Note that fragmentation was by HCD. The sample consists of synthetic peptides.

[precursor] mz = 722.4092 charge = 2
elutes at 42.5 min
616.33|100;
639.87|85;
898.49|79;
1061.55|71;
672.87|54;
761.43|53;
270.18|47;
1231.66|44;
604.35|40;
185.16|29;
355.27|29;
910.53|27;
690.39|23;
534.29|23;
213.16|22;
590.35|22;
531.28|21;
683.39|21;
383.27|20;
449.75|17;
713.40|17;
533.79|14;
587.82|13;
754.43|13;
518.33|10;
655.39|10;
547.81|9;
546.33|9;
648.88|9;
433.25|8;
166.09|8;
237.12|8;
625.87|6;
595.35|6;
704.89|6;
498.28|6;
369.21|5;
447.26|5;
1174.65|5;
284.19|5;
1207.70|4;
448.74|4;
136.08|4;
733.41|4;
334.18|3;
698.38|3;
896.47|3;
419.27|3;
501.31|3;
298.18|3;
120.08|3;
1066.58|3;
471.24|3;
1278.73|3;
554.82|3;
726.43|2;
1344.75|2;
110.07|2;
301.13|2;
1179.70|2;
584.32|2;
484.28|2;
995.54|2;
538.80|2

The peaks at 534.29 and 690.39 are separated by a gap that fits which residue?
Between the peaks lies a gap of 156.10, matching arginine (R), for which the residue mass is 156.10.

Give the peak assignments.
166.09 y1; 237.12 y2; 534.29 y5; 690.39 y6; 761.43 y7; 898.49 y8; 449.75 y8^2; 1061.55 y9; 531.28 y9^2; 587.82 y10^2; 1231.66 y11; 616.33 y11^2; 1344.75 y12; 672.87 y12^2; 213.16 b2; 270.18 b3; 383.27 b4; 546.33 b5; 683.39 b6; 754.43 b7; 910.53 b8; 547.81 b10^2; 1207.70 b11; 604.35 b11^2; 1278.73 b12; 639.87 b12^2; 538.80 b10-18^2; 595.35 b11-18^2; 185.16 a2; 355.27 a4; 518.33 a5; 655.39 a6; 726.43 a7; 1179.70 a11; 713.40 precursor-18^2; 284.19 int. LGL; 298.18 int. PSL; 301.13 int. YH; 334.18 int. GLY; 369.21 int. PSLA; 447.26 int. LGLY; 471.24 int. GLYH; 110.07 imm. H; 120.08 imm. F; 136.08 imm. Y

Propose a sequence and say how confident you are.
VLGLYHARPSLAF
Match probability: 0.99
Other contenders: nothing close

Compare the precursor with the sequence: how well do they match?
Theoretical m/z = 722.4090, thus error = +0.3 ppm.

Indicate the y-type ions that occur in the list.
y1, y2, y5, y6, y7, y8, y9, y10, y11 and y12.

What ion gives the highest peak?
Assignment for m/z 616.33: y11^2, i.e. the last 11 residues (GLYHARPSLAF), charge 2+.